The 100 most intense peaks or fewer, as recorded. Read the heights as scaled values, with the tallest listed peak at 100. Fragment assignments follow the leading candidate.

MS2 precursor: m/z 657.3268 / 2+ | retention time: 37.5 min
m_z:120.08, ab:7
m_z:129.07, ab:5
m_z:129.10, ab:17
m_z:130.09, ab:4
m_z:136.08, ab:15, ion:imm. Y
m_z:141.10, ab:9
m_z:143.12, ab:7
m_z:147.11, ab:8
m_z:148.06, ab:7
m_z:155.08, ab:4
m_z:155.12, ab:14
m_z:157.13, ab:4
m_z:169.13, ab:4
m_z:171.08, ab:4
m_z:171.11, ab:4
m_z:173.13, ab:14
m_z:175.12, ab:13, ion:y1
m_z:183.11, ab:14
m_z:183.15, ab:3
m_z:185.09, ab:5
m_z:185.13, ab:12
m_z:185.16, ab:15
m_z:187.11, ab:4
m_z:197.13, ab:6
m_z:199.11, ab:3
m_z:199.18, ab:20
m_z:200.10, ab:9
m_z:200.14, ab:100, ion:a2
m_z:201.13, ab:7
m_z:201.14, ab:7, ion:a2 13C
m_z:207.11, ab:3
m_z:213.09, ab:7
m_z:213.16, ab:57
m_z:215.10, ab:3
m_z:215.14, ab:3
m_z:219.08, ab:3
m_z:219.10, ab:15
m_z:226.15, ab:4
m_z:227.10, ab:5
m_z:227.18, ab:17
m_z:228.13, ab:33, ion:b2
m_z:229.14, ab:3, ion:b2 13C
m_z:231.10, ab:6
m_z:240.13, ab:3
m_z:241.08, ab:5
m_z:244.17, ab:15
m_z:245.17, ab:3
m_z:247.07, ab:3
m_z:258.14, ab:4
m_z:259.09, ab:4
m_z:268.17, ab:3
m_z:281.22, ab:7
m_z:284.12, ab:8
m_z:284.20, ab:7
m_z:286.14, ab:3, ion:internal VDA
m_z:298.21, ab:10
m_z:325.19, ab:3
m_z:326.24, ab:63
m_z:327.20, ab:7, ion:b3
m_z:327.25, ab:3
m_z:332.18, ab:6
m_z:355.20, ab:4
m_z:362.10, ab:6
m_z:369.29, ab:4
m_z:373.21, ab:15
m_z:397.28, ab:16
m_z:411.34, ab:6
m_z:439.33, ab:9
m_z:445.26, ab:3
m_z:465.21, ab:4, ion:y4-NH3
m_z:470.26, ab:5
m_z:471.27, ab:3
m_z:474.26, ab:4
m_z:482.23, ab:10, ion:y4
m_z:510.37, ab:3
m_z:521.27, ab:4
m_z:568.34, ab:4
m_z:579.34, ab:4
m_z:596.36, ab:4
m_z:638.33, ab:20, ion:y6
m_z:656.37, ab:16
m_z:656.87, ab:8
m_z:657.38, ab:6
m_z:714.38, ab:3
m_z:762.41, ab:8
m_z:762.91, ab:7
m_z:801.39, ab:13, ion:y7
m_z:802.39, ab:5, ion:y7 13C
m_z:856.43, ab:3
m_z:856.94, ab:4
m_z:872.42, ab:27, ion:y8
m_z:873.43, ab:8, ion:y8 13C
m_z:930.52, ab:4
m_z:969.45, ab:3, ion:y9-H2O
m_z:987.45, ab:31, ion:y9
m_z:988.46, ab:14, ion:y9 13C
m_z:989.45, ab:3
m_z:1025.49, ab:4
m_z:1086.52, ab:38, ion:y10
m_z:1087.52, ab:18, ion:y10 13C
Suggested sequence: NIVDAYGVGSYR (confidence 0.99)
Modifications: none; Formula: C58H88N16O19; Error: -1.6 ppm; Backbone bonds with an ion: 7 of 11; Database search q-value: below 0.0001

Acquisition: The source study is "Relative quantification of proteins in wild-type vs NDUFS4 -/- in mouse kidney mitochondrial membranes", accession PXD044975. The sample under study is from Mus musculus. The study examines how loss of complex I subunit NDUFS4, in a mouse model of Leigh syndrome, affects complex I structure, assembly and function. This dataset gives label-free relative quantification of proteins in kidney mitochondrial membranes from wild-type and ndufs4 knockout littermates, with repeated injections of one sample per genotype. Conditions of this sample: material: kidney mitochondrial membranes; genotype: wild type; health: healthy; time: age 4-5 weeks. Proteolytic enzyme: trypsin. Setup: Q Exactive HF, HCD.